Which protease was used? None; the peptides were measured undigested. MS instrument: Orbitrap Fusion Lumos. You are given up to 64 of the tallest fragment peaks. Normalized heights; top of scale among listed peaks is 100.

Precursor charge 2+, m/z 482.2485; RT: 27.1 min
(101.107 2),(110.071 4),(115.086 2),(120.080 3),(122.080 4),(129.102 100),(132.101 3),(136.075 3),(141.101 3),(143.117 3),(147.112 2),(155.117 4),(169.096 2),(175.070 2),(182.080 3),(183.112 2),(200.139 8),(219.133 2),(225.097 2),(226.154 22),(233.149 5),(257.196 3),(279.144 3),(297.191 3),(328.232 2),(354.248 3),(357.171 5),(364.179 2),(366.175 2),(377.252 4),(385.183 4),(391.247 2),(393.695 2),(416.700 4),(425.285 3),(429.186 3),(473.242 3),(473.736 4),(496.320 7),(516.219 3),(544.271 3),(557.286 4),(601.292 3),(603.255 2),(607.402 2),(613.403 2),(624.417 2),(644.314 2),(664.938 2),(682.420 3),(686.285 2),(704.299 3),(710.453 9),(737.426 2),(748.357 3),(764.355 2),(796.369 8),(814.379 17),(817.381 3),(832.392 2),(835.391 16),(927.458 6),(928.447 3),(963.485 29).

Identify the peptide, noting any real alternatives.
KSFGHSSTL
Posterior probability: 0.99

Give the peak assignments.
132.101 y1
233.149 y2
544.271 y5
601.292 y6
748.357 y7
835.391 y8
557.286 b5
279.144 b5(2+)
644.314 b6
366.175 b7(2+)
832.392 b8
416.700 b8(2+)
817.381 y8-H2O
357.171 b7-H2O(2+)
814.379 b8-H2O
101.107 a1
473.242 precursor-H2O(2+)
473.736 precursor-NH3(2+)
963.485 precursor
429.186 internal SFGH
110.071 imm H
120.080 imm F